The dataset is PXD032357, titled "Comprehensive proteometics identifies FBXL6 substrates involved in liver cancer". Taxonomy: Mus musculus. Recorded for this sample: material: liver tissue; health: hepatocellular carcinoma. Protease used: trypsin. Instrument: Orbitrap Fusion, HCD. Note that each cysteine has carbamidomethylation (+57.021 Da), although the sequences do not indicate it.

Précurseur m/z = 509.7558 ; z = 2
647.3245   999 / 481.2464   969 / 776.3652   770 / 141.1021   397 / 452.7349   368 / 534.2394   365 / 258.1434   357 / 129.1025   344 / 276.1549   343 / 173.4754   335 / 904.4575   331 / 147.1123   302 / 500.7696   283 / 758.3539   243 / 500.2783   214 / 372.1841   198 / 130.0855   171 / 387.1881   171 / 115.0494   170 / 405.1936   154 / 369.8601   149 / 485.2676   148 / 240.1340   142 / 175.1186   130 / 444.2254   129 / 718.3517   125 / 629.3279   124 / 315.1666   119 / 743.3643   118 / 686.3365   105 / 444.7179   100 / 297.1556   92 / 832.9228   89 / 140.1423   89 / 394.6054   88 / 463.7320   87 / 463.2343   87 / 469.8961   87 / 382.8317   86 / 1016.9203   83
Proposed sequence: K(gg)ELEEEK
Est. probability: 98%
Modifications: a diglycine remnant of ubiquitin on K1 | Chemical formula: C42H71N11O18 | Precursor error: -0.8 ppm | Backbone bonds with an ion: 6 of 6
Ions assigned: [(129.1025, "y1-H2O"), (130.0855, "y1-NH3"), (147.1123, "y1"), (258.1434, "y2-H2O"), (276.1549, "y2"), (372.1841, "b2"), (387.1881, "y3-H2O"), (405.1936, "y3"), (485.2676, "b3"), (534.2394, "y4"), (647.3245, "y5"), (743.3643, "b5"), (758.3539, "y6-H2O"), (776.3652, "y6")]